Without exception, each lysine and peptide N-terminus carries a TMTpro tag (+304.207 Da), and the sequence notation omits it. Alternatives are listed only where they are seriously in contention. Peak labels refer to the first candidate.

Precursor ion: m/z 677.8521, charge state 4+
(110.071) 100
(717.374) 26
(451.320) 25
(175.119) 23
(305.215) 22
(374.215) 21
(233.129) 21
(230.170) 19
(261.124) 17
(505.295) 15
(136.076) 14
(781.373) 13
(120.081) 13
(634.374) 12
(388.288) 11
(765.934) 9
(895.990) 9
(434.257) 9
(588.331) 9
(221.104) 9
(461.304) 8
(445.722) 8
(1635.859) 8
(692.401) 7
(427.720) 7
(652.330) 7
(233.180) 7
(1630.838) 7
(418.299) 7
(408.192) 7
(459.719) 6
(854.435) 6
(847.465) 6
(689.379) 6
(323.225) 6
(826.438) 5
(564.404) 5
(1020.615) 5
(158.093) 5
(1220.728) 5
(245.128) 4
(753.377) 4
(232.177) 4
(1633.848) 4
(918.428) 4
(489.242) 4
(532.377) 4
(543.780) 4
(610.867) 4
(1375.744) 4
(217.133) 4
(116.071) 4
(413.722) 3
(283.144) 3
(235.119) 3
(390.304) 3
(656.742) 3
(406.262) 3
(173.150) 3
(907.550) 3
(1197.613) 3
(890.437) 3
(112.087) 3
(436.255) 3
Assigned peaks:
mz,ion
175.119,y1
374.215,y3
489.242,y4
1020.615,y6
1220.728,y8
610.867,y8++
692.401,y9++
765.934,y10++
847.465,y11++
895.990,y12++
434.257,b1
505.295,b2
652.330,b3
781.373,b4
918.428,b5
459.719,b5++
158.093,y1-NH3
588.331,b3-CH4SO
717.374,b4-CH4SO
854.435,b5-CH4SO
406.262,a1
753.377,a4
890.437,a5
233.129,internal-PY-CO
235.119,internal-HP
261.124,internal-PY
408.192,internal-PYF
532.377,internal-VK
110.071,imm H
112.087,imm R-NH3
120.081,imm F
136.076,imm Y
305.215,intact tag
What it could be: {"EAM(ox)EHPYFYTVVKDQAR": "99%"}
PTMs: oxidation on M3 | Formula: C110[13C]14H188N26[15N]4O35S | Monoisotopic mass: 2707.3925 Da | Mass error: -4.9 ppm | Explained intensity: 67% | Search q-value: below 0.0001 | Precursor neutral mass: 2707.379 Da

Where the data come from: The sample is from Homo sapiens. Sample details: strain: LNCaP; material: nuclear lysate. The digestion used trypsin. Mass spectrometer: Orbitrap Exploris 480. Fragmentation method: HCD.